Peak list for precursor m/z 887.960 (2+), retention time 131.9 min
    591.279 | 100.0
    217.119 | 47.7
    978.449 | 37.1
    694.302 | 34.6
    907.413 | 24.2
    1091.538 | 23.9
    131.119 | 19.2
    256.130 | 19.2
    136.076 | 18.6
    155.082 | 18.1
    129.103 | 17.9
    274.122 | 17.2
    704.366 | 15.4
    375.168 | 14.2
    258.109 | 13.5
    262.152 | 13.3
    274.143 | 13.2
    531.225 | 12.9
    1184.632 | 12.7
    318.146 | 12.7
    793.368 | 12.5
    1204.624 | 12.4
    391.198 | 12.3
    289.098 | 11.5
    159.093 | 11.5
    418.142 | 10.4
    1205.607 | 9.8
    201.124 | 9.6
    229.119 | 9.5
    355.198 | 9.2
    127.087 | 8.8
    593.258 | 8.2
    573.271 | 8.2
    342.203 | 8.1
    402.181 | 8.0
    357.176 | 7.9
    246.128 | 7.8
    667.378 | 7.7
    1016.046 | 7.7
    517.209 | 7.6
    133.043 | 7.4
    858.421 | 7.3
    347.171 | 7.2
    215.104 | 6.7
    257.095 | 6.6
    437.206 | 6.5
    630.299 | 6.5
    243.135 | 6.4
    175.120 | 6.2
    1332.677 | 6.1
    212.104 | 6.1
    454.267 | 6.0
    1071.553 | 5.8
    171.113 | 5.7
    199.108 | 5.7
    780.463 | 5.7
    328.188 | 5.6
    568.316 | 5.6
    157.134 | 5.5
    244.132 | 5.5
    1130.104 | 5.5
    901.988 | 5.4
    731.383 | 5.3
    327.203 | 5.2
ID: EAGFPTGVVNVLPGYGPT (probable, 90%)
PTMs: none; Elemental formula: C82H123N19O25; Explained intensity: 39%; Bonds covered: 6 of 17; Peptide ends: one end was not made by the enzyme
Peak assignments: y6 at 591.279; y2 at 217.119; y3-H2O at 256.130; imm. Y at 136.076; y7 at 704.366; internal-PGYG at 375.168; b3 at 258.109; y3 at 274.143; b12 at 1184.632; internal-PGY at 318.146; internal-PTGV at 355.198; y6-H2O at 573.271; y4 at 437.206; internal-PTGVV at 454.267; b11 at 1071.553; y2-H2O at 199.108; internal-PTGVVN at 568.316; internal-NVL at 327.203

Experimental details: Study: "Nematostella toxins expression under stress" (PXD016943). The sample was obtained from Nematostella vectensis. Sample details: material: whole polyps (3 females pooled); strain: North Carolina population; treatment: control (20 °C, normal conditions). Proteolysis was carried out with trypsin. Instrument: Q Exactive, HCD.